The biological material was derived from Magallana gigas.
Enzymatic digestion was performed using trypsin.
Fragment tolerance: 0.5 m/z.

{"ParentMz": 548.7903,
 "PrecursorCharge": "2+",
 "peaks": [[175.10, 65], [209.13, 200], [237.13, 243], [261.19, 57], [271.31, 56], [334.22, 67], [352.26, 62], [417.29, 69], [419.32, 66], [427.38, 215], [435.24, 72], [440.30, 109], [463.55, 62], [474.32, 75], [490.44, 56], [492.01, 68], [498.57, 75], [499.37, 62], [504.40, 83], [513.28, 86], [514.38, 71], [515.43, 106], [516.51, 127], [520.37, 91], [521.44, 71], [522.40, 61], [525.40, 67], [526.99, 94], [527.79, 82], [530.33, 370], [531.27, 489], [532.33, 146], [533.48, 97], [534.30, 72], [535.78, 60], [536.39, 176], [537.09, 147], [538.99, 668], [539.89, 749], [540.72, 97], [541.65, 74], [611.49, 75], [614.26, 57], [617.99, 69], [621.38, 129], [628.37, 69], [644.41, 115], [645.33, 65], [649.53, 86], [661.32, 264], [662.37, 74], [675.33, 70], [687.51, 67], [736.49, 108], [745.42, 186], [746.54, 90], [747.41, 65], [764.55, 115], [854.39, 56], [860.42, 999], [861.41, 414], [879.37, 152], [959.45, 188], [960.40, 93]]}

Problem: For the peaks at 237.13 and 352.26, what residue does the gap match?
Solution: That is a gap of 115.13, so it matches aspartate (D) (residue mass 115.03).

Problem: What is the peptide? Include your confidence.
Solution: HVDTGLGLER
Confidence: 0.98

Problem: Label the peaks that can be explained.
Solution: 175.10 y1 +R, 417.29 y3 +LE, 474.32 y4 +G, 644.41 y6 +GL, 745.42 y7 +T, 860.42 y8 +D, 959.45 y9 +V, 237.13 b2 +HV, 352.26 b3 +D, 334.22 b3-H2O, 435.24 b4-H2O, 209.13 a2, 539.89 parent-H2O++, 746.54 y7 M+1, 861.41 y8 M+1, 960.40 y9 M+1

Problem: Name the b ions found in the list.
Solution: b2 and b3.

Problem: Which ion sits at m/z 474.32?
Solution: It is y4 at m/z 474.32: the last 4 residues (GLER), charge 1+.